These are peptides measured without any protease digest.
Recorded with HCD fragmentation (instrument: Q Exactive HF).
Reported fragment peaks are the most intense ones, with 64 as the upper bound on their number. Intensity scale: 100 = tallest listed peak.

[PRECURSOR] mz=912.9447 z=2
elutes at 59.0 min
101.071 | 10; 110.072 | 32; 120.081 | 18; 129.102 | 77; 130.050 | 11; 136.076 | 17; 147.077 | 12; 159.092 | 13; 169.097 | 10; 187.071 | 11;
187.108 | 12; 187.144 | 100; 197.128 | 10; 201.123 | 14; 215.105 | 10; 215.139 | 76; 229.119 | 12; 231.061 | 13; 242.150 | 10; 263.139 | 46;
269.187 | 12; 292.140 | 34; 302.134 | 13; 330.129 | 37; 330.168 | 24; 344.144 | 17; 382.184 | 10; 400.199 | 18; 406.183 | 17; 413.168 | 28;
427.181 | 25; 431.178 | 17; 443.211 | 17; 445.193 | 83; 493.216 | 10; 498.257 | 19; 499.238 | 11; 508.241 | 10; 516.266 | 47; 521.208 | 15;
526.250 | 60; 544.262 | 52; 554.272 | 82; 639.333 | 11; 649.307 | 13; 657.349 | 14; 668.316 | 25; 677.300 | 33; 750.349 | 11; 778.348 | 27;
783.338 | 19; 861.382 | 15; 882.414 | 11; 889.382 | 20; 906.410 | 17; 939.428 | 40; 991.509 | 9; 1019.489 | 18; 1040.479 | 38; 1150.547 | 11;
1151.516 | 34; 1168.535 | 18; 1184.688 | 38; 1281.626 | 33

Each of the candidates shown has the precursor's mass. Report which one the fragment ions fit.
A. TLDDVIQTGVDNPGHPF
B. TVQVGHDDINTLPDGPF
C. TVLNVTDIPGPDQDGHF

Choose A, TLDDVIQTGVDNPGHPF.

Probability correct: 99%
Peak labels: 263.14 (y2), 400.20 (y3), 554.27 (y5), 668.32 (y6), 783.34 (y7), 882.41 (y8), 939.43 (y9), 1040.48 (y10), 1168.54 (y11), 1281.63 (y12), 215.14 (b2), 330.17 (b3), 445.19 (b4), 544.26 (b5), 657.35 (b6), 1150.55 (y11-H2O), 1151.52 (y11-NH3), 197.13 (b2-H2O), 427.18 (b4-H2O), 526.25 (b5-H2O), 639.33 (b6-H2O), 187.14 (a2), 516.27 (a5), 187.11 (internal DV-CO), 201.12 (internal LD-CO), 215.11 (internal DV), 229.12 (internal LD), 231.06 (internal DD), 242.15 (internal IQ), 292.14 (internal PGH), 330.13 (internal DDV), 344.14 (internal LDD), 406.18 (internal NPGH), 443.21 (internal LDDV), 101.07 (immonium Q), 110.07 (immonium H), 120.08 (immonium F)